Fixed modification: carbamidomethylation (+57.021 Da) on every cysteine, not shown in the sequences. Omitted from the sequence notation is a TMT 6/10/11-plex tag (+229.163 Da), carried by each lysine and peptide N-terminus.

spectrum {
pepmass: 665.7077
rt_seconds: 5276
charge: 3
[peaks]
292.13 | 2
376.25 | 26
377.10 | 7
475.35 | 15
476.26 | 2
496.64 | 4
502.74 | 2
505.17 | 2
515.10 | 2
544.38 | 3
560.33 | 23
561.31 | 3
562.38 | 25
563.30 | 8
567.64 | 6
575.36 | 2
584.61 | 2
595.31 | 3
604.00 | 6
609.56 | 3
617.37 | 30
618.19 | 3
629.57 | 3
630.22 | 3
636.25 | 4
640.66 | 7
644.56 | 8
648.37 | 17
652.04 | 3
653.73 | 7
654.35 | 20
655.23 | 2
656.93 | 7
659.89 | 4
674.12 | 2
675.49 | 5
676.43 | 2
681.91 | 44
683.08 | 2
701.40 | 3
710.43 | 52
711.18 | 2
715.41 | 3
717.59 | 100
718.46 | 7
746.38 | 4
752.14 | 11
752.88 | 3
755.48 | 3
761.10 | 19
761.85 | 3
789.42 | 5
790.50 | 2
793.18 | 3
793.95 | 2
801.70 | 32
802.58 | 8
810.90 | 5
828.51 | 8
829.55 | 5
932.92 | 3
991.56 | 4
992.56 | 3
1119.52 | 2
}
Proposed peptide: DEIQIYQSNLSVK [99%]
Formula: C83[13C]8H149N19[15N]2O28; Calculated mass: 1994.1090 Da; Precursor error: -3.9 ppm; Intensity explained: 52%; Bond coverage: 9 of 12; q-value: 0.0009; From protein: Secernin-3 (SCRN3, Q0VDG4); Location: 409-421; Species: Homo sapiens; Neutral mass: 1994.101 Da; Order not shown by the fragments: D1-Q4
Peaks accounted for: y1 = 376.25 | y2 = 475.35 | y3 = 562.38 | y4 = 675.49 | y5 = 789.42 | y7^2 = 502.74 | b4 = 715.41 | b5 = 828.51 | b6 = 991.56 | b7 = 1119.52 | b7^2 = 560.33 | b8^2 = 604.00 | b10^2 = 717.59 | b11^2 = 761.10 | y3-H2O = 544.38 | b11-H2O^2 = 752.14 | b12-H2O^2 = 801.70 | y1 iso1 = 377.10 | y2 iso1 = 476.26 | y3 iso1 = 563.30 | y4 iso1 = 676.43 | y5 iso1 = 790.50 | b5 iso1 = 829.55

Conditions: Sample species: Homo sapiens. The sample: fraction: 2. Protease: trypsin. Peptides were fragmented with CID and the spectra were recorded on Orbitrap Fusion Lumos. Low-resolution MS/MS; allow 0.5 m/z on fragment masses.